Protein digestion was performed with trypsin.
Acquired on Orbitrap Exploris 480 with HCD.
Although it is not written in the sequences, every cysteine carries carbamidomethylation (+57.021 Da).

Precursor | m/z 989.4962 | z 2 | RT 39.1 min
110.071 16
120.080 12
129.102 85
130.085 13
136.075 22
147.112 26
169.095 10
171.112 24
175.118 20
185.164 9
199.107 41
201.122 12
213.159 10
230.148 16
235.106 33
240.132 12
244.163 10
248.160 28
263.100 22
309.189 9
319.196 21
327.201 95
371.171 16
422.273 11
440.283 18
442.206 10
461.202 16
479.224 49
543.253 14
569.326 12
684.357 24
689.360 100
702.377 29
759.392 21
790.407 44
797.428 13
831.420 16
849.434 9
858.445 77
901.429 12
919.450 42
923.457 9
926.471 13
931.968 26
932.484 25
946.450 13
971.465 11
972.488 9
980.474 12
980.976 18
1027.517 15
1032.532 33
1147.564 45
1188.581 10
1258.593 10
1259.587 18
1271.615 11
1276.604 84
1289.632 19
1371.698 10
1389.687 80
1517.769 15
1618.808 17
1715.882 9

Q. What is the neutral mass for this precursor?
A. 1976.978 Da, found by subtracting 1.00728 from the m/z and multiplying the difference by 2.

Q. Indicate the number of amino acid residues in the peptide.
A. Its length is 17 residues.

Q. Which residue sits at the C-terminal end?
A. Lysine (K).

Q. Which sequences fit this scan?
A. DFPTKLEDIETPICATK (confident)

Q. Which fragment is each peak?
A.
120.08	imm F
129.10	y1-18
130.09	y1-17
147.11	y1
171.11	int PT-28
199.11	int PT
230.15	y2-18
235.11	a2
248.16	y2
263.10	b2
309.19	int PTK-18
319.20	y3
327.20	int PTK
371.17	int PIC
440.28	int PTKL
442.21	int PICA
461.20	b4
479.22	y4
543.25	int PICAT
569.33	int PTKLE
684.36	int PTKLED
689.36	y6
702.38	b6
759.39	y13(2+)
790.41	y7
831.42	b7
849.43	y15-18(2+)
858.45	y15(2+)
901.43	y8-18
919.45	y8
923.46	y16-17(2+)
931.97	y16(2+)
946.45	b8
980.47	prec-18(2+)
980.98	prec-17(2+)
1032.53	y9
1147.56	y10
1188.58	b10
1258.59	y11-18
1259.59	y11-17
1271.62	b11-18
1276.60	y11
1289.63	b11
1389.69	y12
1517.77	y13
1618.81	y14
1715.88	y15